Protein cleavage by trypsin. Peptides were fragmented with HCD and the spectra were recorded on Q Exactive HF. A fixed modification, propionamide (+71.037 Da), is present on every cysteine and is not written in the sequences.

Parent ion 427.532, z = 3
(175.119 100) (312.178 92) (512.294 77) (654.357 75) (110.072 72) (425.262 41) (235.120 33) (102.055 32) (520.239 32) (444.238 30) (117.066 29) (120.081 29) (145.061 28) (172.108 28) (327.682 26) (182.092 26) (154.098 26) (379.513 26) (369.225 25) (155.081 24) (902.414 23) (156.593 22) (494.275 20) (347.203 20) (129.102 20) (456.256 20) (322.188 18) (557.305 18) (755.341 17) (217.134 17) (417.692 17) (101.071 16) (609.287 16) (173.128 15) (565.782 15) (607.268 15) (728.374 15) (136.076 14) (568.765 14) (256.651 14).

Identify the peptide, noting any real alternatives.
SGPHCSESIHR (confident, 99%)

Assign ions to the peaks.
ion	m/z
immonium E	102.055
immonium H	110.072
a(2)	117.066
b(2)	145.061
internal GP	155.081
y(2)^2+	156.593
y(1)	175.119
internal PH	235.120
y(4)^2+	256.651
y(2)	312.178
y(9)^3+	379.513
y(3)	425.262
y(4)	512.294
y(8)^2+	520.239
y(9)^2+	568.765
y(6)	728.374
y(7)	902.414